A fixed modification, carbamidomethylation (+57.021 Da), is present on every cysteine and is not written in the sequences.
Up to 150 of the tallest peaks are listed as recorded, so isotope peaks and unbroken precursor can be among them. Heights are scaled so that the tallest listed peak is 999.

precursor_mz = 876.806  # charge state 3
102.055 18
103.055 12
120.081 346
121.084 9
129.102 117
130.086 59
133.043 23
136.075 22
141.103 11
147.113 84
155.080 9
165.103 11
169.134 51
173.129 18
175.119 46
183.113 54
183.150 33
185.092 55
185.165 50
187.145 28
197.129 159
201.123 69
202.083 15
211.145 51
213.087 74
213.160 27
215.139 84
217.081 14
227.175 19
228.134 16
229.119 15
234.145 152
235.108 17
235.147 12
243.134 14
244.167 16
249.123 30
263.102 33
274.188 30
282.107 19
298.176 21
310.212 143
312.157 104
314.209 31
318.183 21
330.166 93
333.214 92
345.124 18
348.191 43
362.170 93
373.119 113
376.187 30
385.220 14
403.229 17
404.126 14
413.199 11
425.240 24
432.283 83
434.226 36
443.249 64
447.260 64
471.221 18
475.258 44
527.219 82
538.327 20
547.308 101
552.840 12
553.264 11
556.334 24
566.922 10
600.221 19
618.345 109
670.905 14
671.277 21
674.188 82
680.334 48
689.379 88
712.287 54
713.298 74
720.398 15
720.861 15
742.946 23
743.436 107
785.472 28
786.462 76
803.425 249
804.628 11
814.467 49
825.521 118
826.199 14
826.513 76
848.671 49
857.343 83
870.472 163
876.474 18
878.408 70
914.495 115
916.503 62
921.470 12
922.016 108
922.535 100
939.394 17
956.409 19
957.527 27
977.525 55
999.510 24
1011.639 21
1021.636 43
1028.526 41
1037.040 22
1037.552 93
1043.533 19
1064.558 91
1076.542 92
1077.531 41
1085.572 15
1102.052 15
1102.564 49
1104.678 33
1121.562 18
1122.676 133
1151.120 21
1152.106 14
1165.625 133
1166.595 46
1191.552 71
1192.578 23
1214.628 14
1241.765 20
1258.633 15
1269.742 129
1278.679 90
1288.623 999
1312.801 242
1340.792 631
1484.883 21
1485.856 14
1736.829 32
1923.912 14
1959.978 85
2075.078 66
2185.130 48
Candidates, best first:
1. LSELLLRPVTFAPDCLNAADVVSK - 99%
Mods: only the fixed ones
Elemental formula: C117H194N30O36S
Calculated mass: 2627.3993 Da
Bond coverage: 21 of 23
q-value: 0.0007
Source protein: Phosphoglycerate kinase, glycosomal (P07378)
Species: Trypanosoma brucei
Measured neutral mass: 2627.396 Da
Order taken from the database: L1-S2, P8-V9
Assignments: immonium E 102.06, immonium F 120.08, immonium F M+1 121.08, y1-18 129.10, y1-17 130.09, immonium C(cam) 133.04, y1 147.11, int PV-28 169.13, a2 173.13, b2-18 183.11, int PD-28 185.09, int PV 197.13, b2 201.12, int PD 213.09, int EL-28 215.14, int SE 217.08, int LL 227.18, int LN 228.13, y2 234.15, y2 M+1 235.15, int EL 243.13, int TF 249.12, int PVT 298.18, b3-18 312.16, b3 330.17, y3 333.21, int VTF 348.19, int PDC 373.12, b4-18 425.24, y4 432.28, b4 443.25, b5-18 538.33, y5 547.31, b10-18(2+) 552.84, b5 556.33, y6 618.35, b12(2+) 670.91, int PDCLNA 671.28, y13(2+) 680.33, y7 689.38, y8 803.43, b7 825.52, y9 916.50, b9 1021.64, y19-17(2+) 1028.53, y19(2+) 1037.04, y10 1076.54, b10-18 1104.68, b10 1122.68, y11 1191.55, y22(2+) 1214.63, a11 1241.77, b11 1269.74, y12 1288.62, a12 1312.80, b12 1340.79, y18 1959.98

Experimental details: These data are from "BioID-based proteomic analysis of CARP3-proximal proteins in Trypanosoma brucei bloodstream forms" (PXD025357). The analysed material came from Trypanosoma brucei. Experimental condition: material: cells; time: bloodstream form. Digestion was done with trypsin. Acquired on Q Exactive. The peak lists were processed by MaxQuant, which moves fragments of known charge to their 1+ m/z.